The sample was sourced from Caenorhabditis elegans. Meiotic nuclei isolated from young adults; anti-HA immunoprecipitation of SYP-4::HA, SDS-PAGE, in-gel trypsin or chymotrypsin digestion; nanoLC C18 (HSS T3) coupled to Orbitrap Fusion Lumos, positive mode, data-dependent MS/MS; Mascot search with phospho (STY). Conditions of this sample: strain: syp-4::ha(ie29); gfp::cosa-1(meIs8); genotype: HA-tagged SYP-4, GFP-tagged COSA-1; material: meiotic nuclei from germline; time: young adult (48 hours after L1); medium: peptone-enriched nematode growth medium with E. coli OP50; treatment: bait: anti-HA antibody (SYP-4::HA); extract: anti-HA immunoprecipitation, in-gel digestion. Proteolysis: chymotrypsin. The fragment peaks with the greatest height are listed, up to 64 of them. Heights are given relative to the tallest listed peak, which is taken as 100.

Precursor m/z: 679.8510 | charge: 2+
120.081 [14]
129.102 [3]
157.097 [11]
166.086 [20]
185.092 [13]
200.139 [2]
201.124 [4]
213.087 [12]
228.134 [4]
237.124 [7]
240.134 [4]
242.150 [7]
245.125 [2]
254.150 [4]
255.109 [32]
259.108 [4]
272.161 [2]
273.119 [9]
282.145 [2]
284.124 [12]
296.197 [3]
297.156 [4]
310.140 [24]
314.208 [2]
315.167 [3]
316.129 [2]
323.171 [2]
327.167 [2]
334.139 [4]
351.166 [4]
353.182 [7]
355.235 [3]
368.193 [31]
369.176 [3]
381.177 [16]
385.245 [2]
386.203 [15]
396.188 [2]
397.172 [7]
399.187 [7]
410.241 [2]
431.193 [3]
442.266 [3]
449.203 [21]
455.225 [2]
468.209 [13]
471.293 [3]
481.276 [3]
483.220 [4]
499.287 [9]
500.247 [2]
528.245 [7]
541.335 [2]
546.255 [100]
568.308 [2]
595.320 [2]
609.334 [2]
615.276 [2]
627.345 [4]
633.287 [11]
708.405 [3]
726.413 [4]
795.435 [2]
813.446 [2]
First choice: NASLIQVSPPDAF
Assignment confidence: almost certain, 99%
Modifications: none | Chemical formula: C61H95N15O20 | Calculated monoisotopic mass: 1357.6878 Da | Matched intensity: 87% | Bonds covered: 9 of 12 | Protein: Acetyl-CoA hydrolase (acer-1, Q18599) | Taxon: Caenorhabditis elegans | Neutral mass: 1357.687 Da
Fragment assignments: 120.08 [imm(F)]; 157.10 [int. SP-CO]; 166.09 [y1]; 185.09 [int. SP]; 200.14 [int. QV-CO]; 201.12 [int. SL]; 213.09 [int. PD]; 228.13 [int. QV]; 237.12 [y2]; 242.15 [int. IQ]; 245.13 [a3]; 254.15 [int. ASL-H2O]; 255.11 [b3-H2O]; 272.16 [int. ASL]; 273.12 [b3]; 282.15 [int. SPP]; 284.12 [int. PDA]; 296.20 [int. SLI-H2O]; 297.16 [int. QVS-H2O]; 310.14 [int. PPD]; 314.21 [int. SLI]; 315.17 [int. QVS]; 334.14 [y3-H2O]; 355.24 [int. LIQ]; 368.19 [b4-H2O]; 369.18 [b4-NH3]; 381.18 [int. PPDA]; 385.25 [int. ASLI]; 386.20 [b4]; 397.17 [int. SPPD]; 431.19 [y4-H2O]; 442.27 [int. SLIQ]; 449.20 [y4]; 471.29 [a5]; 481.28 [b5-H2O]; 499.29 [b5]; 528.25 [y5-H2O]; 546.26 [y5]; 609.33 [b6-H2O]; 615.28 [y6-H2O]; 627.35 [b6]; 633.29 [y6]; 708.41 [b7-H2O]; 726.41 [b7]; 795.44 [b8-H2O]; 813.45 [b8]